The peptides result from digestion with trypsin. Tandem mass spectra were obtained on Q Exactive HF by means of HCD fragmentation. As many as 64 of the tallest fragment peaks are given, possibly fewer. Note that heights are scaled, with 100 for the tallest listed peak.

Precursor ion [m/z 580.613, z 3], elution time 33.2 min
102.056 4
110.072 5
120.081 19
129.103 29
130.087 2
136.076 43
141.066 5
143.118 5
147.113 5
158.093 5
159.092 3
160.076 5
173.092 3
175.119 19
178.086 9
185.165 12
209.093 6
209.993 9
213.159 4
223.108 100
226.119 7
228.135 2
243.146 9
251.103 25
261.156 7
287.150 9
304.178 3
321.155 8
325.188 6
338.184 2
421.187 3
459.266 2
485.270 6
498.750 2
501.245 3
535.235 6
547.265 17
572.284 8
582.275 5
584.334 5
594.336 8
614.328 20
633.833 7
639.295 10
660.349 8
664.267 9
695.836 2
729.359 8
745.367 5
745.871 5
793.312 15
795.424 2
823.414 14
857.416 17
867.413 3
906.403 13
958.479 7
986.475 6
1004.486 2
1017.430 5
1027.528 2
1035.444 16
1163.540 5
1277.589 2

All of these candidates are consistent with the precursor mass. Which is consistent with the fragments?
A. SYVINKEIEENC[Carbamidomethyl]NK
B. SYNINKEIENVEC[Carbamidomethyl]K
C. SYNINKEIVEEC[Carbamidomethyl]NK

Pick A, SYVINKEIEENC[Carbamidomethyl]NK. b and y ion matches: 15 for A, 3 for B and 5 for C.

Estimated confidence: high, 99%
Explained peaks:
y(1) 147.113
y(2) 261.156
y(3) 421.187
y(4) 535.235
y(5) 664.267
y(6) 793.312
y(7) 906.403
y(8) 1035.444
y(9) 1163.540
y(9)(2+) 582.275
y(10) 1277.589
y(10)(2+) 639.295
y(11)(2+) 695.836
y(12)(2+) 745.367
b(2) 251.103
y(1)-18 129.103
y(1)-17 130.087
y(2)-18 243.146
y(8)-18 1017.430
a(2) 223.108
int(VI-28) 185.165
int(VI) 213.159
int(IN) 228.135
int(INKE) 485.270
immonium E 102.056
immonium Y 136.076
y(12)(2+) iso1 745.871